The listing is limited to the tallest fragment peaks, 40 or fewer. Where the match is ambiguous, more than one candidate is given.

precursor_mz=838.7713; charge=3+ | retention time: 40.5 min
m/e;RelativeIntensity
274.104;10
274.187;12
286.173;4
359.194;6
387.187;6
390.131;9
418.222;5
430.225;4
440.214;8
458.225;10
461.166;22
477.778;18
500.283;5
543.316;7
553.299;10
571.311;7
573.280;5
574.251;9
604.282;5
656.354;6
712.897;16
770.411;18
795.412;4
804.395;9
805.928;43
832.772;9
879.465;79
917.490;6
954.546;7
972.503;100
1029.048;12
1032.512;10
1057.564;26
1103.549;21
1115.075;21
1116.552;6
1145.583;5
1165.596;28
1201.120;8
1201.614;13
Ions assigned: 274.104 TDG internal, 274.187 y2, 286.173 b3, 387.187 TDGL internal, 440.214 b5-H2O, 458.225 b5, 477.778 y8²⁺, 500.283 y4, 543.316 a6, 553.299 b6-H2O, 571.311 b6, 656.354 y11²⁺, 712.897 y12²⁺, 770.411 y13²⁺, 805.928 y14²⁺, 832.772 precursor-H2O³⁺, 879.465 y15²⁺, 954.546 y8, 972.503 y16²⁺, 1029.048 y17²⁺, 1057.564 y18²⁺, 1115.075 y19²⁺, 1165.596 y20²⁺, 1201.120 y21²⁺, 1201.614 y21²⁺ iso1
Proposed sequence: LATDGLWFADLLEDQGIRPEVR, 0.70; alternatively LATDGLWFADLIEDQGIRPEVR, 0.30
Observed mass: 2513.292 Da

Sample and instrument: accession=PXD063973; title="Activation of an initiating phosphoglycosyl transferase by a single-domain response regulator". The sample derives from Myxococcus xanthus DK 1622. Experimental condition: strain: DK1622 background; material: cells. Protein cleavage by trypsin. Acquisition: HCD on Orbitrap Exploris 480.